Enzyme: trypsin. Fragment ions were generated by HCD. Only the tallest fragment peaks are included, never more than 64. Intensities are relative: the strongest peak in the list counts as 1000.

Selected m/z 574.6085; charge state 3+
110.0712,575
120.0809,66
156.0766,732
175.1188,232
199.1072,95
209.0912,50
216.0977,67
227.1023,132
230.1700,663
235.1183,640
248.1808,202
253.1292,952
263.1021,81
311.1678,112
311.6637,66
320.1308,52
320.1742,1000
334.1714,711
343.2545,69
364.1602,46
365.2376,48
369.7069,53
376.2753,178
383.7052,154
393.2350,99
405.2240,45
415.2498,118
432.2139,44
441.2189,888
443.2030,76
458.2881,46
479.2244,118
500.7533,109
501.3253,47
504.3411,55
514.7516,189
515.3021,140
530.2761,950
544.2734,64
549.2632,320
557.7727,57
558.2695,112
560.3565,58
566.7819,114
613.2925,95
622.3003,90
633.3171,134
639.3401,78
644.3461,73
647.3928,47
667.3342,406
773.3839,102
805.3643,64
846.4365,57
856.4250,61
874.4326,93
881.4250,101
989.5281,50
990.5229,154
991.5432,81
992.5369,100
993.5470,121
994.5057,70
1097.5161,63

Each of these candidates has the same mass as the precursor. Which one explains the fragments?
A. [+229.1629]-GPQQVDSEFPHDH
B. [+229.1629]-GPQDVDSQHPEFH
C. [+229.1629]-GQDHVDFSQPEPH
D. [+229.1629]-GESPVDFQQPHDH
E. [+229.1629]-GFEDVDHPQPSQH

[+229.1629]-GQDHVDFSQPEPH, option C.

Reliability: confident
What each peak is: 156.0766 y(1) | 253.1292 y(2) | 479.2244 y(4) | 415.2498 b(2) | 530.2761 b(3) | 667.3342 b(4) | 334.1714 b(4)++ | 383.7052 b(5)++ | 881.4250 b(6) | 441.2189 b(6)++ | 514.7516 b(7)++ | 558.2695 b(8)++ | 622.3003 b(9)++ | 235.1183 y(2)-H2O | 364.1602 y(3)-H2O | 432.2139 b(6)-H2O++ | 1097.5161 b(8)-H2O | 549.2632 b(8)-H2O++ | 613.2925 b(9)-H2O++ | 639.3401 a(4) | 199.1072 internal PE-CO | 209.0912 internal PE-H2O | 216.0977 internal SQ | 227.1023 internal PE | 263.1021 internal DF | 110.0712 Imm-H | 120.0809 Imm-F | 230.1700 cleaved tag